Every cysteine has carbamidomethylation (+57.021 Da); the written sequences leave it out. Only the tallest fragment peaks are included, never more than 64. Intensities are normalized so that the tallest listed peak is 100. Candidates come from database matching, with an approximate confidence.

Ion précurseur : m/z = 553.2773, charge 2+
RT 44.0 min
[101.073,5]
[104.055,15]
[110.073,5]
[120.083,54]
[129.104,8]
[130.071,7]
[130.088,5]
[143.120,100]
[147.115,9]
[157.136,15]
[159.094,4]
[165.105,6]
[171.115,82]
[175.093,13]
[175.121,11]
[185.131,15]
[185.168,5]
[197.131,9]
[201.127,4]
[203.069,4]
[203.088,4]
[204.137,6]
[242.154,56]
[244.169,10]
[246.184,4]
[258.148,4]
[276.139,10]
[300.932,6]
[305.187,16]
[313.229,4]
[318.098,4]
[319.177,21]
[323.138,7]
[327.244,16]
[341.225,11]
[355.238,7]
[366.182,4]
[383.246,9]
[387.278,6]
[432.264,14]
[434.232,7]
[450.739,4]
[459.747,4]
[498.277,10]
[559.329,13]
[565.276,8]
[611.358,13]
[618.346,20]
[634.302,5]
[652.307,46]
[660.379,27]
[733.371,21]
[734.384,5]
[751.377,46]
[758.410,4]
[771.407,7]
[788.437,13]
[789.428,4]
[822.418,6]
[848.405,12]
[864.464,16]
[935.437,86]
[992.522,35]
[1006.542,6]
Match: AVSDDWLGSR
Posterior probability: 0.99
Modifications: none
Formula: C47H72N14O17
Calculated monoisotopic mass: 1104.5200 Da
Precursor mass error: +18.1 ppm
Explained intensity: 37%
Bond coverage: 7 of 9
Protein match: Putative phosphatidylglycerol lysyltransferase (BTBSAS_260009, A0A1D2JS79)
Residues: 676-685
Organism: Brochothrix thermosphacta
Neutral mass: 1104.540 Da
Residues the ladder does not order: A1-V2, G8-S9
Assigned peaks: 143.120 is a2; 935.437 is y8; 171.115 is b2; 733.371 is y6; 319.177 is y3; 618.346 is y5; 432.264 is y4; 848.405 is y7; 175.121 is y1; 258.148 is b3; 318.098 is SDD internal; 159.094 is imm W
Likely co-fragmented peptide: IGALVSMETGK, charge 2, m/z 553.31; its peaks: 147.115 is y1; 204.137 is y2; 242.154 is b3; 305.187 is y3; 355.238 is b4; 434.232 is y4; 565.276 is y5; 652.307 is y6; 751.377 is y7; 864.464 is y8; 992.522 is y10

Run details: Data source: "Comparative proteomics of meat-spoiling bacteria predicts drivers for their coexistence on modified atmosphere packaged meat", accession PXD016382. Sample details: material: bacterial cells; medium: meat simulation medium; time: exponential growth phase. Proteolysis: trypsin. Recorded with HCD fragmentation (instrument: Q Exactive HF-X).